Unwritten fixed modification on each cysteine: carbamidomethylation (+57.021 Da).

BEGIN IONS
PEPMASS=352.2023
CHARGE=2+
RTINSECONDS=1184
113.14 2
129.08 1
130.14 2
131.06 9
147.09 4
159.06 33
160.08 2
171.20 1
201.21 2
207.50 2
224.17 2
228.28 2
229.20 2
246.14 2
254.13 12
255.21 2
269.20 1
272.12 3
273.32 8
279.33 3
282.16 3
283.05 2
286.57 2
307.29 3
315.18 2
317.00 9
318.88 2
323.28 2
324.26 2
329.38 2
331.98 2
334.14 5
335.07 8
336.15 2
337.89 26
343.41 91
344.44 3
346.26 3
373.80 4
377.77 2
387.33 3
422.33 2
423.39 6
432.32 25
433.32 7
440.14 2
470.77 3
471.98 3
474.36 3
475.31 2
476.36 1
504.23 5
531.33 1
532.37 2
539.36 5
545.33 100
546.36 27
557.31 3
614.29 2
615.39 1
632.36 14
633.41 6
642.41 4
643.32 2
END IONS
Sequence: ASIDAVK
Estimated probability: 0.99
Competing matches: none close
PTMs: none
Calculated mass: 702.3912 Da
Cleavages seen: 6 of 6
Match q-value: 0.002
Protein: Collagen alpha-1(VI) chain (Col6a1, D3ZUL3)
Position in protein: 123-129
Neutral mass: 702.390 Da
Annotated peaks:
a2 131.06
y1 147.09
b2 159.06
y2 246.14
b3-H2O 254.13
b3 272.12
y6++ 317.00
p-H2O++ 343.41
b4 387.33
y4 432.32
y4 iso1 433.32
b6-H2O 539.36
y5 545.33
y5 iso1 546.36
b6 557.31
y6-H2O 614.29
y6 632.36
y6 iso1 633.41

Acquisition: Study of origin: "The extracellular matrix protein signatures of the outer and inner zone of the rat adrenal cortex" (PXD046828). The biological source of the sample is Rattus norvegicus. The study compares the extracellular matrix proteome of the outer fraction (capsule, subcapsular cells and zona glomerulosa) and the inner fraction (zona fasciculata/reticularis) of the rat adrenal cortex after decellularization. Samples from male and female rats (three pooled samples per sex and fraction, five animals each) were also compared by sex using label-free quantification. The digesting enzyme was trypsin. Setup: LTQ Orbitrap Velos, CID. Fragment tolerance: 0.5 m/z.